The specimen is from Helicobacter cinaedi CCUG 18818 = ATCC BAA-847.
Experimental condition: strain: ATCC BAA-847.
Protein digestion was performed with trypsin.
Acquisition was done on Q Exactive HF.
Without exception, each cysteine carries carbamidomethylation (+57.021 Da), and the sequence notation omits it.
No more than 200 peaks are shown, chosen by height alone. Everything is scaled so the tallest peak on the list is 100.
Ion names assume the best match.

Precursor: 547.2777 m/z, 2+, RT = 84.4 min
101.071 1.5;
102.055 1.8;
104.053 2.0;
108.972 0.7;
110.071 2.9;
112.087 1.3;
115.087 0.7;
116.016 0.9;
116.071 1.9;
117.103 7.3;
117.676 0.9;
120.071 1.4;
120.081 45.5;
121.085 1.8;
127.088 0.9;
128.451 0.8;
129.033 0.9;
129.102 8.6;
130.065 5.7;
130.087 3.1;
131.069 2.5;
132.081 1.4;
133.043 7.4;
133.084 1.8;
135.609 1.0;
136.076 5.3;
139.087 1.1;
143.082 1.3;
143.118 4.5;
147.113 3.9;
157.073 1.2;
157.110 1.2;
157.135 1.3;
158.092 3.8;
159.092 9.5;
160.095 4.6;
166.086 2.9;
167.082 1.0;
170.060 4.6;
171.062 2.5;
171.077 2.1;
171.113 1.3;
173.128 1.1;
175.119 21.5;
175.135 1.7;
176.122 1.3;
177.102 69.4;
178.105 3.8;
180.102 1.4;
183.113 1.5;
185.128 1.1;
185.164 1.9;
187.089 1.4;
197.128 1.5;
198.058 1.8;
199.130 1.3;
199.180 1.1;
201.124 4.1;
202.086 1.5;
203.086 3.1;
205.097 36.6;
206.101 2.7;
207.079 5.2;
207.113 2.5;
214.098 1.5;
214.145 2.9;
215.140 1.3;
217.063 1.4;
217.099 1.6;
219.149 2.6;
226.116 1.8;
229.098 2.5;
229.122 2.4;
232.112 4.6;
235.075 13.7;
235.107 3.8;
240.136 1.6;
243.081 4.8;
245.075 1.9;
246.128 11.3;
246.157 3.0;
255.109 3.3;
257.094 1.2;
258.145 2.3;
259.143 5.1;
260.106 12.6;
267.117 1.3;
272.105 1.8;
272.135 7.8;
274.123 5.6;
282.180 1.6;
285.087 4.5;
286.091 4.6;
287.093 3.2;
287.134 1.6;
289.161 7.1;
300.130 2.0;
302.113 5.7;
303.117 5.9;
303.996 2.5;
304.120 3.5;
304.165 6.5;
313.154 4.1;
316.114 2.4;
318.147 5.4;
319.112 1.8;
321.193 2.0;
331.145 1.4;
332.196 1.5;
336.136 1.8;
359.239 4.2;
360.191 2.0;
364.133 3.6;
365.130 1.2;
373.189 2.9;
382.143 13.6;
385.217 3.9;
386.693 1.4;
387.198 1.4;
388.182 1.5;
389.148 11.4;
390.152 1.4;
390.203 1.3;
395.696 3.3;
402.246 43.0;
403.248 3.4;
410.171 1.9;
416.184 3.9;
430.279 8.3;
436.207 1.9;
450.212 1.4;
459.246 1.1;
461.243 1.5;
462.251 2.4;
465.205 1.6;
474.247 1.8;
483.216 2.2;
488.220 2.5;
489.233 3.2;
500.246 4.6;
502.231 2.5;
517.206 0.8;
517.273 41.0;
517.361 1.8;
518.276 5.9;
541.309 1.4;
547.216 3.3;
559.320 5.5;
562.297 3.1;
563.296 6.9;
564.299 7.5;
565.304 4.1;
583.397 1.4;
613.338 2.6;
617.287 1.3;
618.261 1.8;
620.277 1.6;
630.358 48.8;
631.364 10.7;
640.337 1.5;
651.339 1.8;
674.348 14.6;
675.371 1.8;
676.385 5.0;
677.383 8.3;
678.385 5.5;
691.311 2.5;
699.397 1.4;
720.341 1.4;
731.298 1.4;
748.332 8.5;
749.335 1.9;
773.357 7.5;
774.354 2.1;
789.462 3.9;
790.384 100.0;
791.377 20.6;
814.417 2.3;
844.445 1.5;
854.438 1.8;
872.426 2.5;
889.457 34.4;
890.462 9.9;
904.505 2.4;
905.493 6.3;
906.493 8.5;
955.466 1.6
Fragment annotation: y1 (175.119), y2 (289.161), y3 (402.246), y4 (517.273), y4++ (259.143), y5 (630.358), y6 (790.384), y6++ (395.696), y7 (889.457), b2 (205.097), b3 (304.165), y1-H2O (157.110), y1-NH3 (158.092), y2-NH3 (272.135), y3-NH3 (385.217), y4-NH3 (500.246), y6-NH3 (773.357), y6-H2O++ (386.693), y7-NH3 (872.426), b2-H2O (187.089), a2 (177.102), internal VC-CO (232.112), internal CL-CO (246.128), internal VC (260.106), internal CL (274.123), internal VCL (373.189), internal CLD (389.148), internal VCLD (488.220), internal CLDI (502.231), immonium R-NH3 (112.087), immonium F (120.081), immonium C(cam) (133.043), immonium F isotope (121.085), y1 isotope (176.122), a2 isotope (178.105), b2 isotope (206.101), internal CLD isotope (390.152), y3 isotope (403.248), y4 isotope (518.276), y5 isotope (631.364), y6-NH3 isotope (774.354), y7 isotope (890.462)
Shortlist:
* GFVCLDINR (confidence 99%)
Formula: C47H76N14O14S; Calculated mass: 1092.5386 Da; Error: +2.0 ppm; Bond coverage: 7 of 8; Taxon: Helicobacter cinaedi; Measured neutral mass: 1092.541 Da; Residues the ladder does not order: G1-F2